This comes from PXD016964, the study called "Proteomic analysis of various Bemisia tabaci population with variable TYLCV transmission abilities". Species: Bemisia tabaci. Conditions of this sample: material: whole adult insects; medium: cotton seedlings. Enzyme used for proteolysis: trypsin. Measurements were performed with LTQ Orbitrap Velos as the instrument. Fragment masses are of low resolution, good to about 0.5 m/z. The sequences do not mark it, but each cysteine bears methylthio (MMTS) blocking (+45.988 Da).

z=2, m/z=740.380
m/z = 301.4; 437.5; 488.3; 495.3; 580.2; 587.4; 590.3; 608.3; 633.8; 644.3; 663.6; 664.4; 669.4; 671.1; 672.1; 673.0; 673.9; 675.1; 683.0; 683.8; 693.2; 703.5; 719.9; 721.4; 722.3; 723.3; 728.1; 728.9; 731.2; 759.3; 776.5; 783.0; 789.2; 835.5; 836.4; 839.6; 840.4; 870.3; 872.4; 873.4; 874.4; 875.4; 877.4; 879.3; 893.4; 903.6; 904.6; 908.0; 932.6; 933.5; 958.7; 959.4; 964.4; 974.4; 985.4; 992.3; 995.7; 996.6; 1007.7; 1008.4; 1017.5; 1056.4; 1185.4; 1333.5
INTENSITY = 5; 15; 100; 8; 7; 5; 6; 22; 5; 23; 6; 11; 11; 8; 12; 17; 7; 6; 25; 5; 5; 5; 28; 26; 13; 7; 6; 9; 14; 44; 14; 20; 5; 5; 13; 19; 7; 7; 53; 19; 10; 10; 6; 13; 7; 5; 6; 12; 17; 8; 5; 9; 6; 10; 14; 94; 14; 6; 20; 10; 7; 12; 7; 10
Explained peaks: 488.3 y4; 495.3 b4; 580.2 a5; 587.4 y5; 590.3 b5-H2O; 608.3 b5; 644.3 y6; 693.2 a6; 703.5 b6-H2O; 721.4 b6; 722.3 b6 isotope; 731.2 prec-H2O^2; 759.3 y7; 836.4 b7; 872.4 y8; 873.4 y8 isotope; 875.4 b8-H2O; 893.4 b8; 964.4 a9; 974.4 b9-H2O; 985.4 y9; 992.3 b9; 1056.4 y10; 1185.4 y11; 1333.5 b12
First choice: MYEALIDGVPMLK
Estimated confidence: 0.99
Not ruled out: -
Mods: none
Bond coverage: 9 of 12
From protein: cAMP-dependent protein kinase type II regulatory subunit (BEMITA_LOCUS1048, A0A9P0EZ20)
Location: 235-247
Measured neutral mass: 1478.745 Da